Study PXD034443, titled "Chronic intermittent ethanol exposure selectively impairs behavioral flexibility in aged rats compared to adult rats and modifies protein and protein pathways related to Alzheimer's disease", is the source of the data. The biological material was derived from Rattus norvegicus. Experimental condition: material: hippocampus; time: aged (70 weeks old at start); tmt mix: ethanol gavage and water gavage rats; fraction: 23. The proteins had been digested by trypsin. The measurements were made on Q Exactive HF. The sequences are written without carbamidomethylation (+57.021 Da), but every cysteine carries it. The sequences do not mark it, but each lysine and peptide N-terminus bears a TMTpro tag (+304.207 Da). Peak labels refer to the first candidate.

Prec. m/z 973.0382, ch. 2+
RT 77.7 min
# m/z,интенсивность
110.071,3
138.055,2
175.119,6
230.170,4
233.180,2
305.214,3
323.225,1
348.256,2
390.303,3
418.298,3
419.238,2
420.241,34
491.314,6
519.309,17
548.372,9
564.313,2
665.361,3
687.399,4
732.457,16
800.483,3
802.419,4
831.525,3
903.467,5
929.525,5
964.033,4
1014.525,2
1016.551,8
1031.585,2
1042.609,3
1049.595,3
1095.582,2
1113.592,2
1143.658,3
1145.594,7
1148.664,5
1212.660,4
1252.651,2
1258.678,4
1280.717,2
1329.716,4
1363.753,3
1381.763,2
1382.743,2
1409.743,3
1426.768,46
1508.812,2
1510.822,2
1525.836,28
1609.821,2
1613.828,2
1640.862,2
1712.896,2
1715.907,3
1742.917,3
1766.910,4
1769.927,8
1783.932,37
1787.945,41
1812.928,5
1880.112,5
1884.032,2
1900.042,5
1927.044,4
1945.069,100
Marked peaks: 175.119 = y1+ +R | 564.313 = y4+ +FLE | 665.361 = y5+ +T | 802.419 = y6+ +H | 903.467 = y7+ +T | 1016.551 = y8+ +I | 1145.594 = y9+ +E | 1258.678 = y10+ +I | 1329.716 = y11+ +A | 1426.768 = y12+ +P | 1525.836 = y13+ +V | 420.241 = b1+ +D | 519.309 = b2+ +V | 687.399 = b4+ +PA | 800.483 = b5+ +I | 929.525 = b6+ +E | 1042.609 = b7+ +I | 1143.658 = b8+ +T | 1280.717 = b9+ +H | 1381.763 = b10+ +T | 1409.743 = y12-NH3+ | 1508.812 = y13-NH3+ | 1363.753 = b10-H2O+ | 1510.822 = b11-H2O+ | 491.314 = a2+ | 964.033 = parent-H2O++ | 1945.069 = parent+ | 110.071 = Imm-H | 305.214 = tag ion
Leading candidate: DVPAIEITHTFLER
Estimated probability: 99%
Mass error: -1.2 ppm; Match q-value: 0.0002; Species: Rattus norvegicus; Observed mass: 1944.062 Da; Residues the ladder does not order: F11-E13
Probably co-isolated: IM(+15.99)NTFSVVPSPK, charge 2, m/z 972.56; its peaks: 548.372 = y2+ | 732.457 = y4+ | 831.525 = y5+ | 1014.525 = b6+ | 1113.592 = b7+ | 1212.660 = b8+